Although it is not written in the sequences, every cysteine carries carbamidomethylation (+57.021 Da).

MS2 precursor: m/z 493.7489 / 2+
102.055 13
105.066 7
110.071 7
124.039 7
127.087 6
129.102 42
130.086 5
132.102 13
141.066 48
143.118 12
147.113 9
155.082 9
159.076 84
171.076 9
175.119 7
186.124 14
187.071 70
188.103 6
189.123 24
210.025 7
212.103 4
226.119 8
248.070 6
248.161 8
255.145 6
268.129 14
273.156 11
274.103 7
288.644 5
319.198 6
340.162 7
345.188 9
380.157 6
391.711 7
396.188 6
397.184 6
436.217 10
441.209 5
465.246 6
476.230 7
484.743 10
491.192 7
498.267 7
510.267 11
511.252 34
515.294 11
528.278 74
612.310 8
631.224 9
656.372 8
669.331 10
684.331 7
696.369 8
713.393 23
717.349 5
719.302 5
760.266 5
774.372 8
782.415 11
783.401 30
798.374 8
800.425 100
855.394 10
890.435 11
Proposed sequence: GESGKPGANGL [0.99]
Formula: C40H67N13O16 | Theoretical neutral mass: 985.4829 Da | Precursor error: +0.4 ppm | Share of listed intensity explained: 64% | Backbone bonds with an ion: 7 of 10 | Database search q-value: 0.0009 | Protein: Collagen alpha-1(III) chain (COL3A1, P02461) | Stretches of unproven order: G1-E2, P6-A8
Annotation:
102.055 13 imm(E)
105.066 7 none
110.071 7 none
124.039 7 none
127.087 6 internal PG-CO
129.102 42 none
130.086 5 none
132.102 13 y1
141.066 48 none
143.118 12 none
147.113 9 none
155.082 9 internal PG
159.076 84 a2
171.076 9 none
175.119 7 none
186.124 14 internal GK
187.071 70 b2
188.103 6 none
189.123 24 y2
210.025 7 none
212.103 4 none
226.119 8 internal PGA
248.070 6 none
248.161 8 none
255.145 6 internal SGK-H2O
268.129 14 none
273.156 11 internal SGK
274.103 7 b3
288.644 5 none
319.198 6 none
340.162 7 internal PGAN
345.188 9 none
380.157 6 none
391.711 7 y9-H2O 2+
396.188 6 none
397.184 6 internal PGANG
436.217 10 none
441.209 5 b5-H2O
465.246 6 none
476.230 7 none
484.743 10 precursor-H2O 2+
491.192 7 none
498.267 7 none
510.267 11 none
511.252 34 y6-NH3
515.294 11 none
528.278 74 y6
612.310 8 none
631.224 9 none
656.372 8 y7
669.331 10 none
684.331 7 b8
696.369 8 y8-NH3
713.393 23 y8
717.349 5 none
719.302 5 none
760.266 5 none
774.372 8 none
782.415 11 y9-H2O
783.401 30 y9-NH3
798.374 8 b9
800.425 100 y9
855.394 10 b10
890.435 11 none

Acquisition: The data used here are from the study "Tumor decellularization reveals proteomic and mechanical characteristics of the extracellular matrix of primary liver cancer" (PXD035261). Derived from Homo sapiens. Protein cleavage by trypsin. Acquisition: HCD on Orbitrap Fusion Lumos.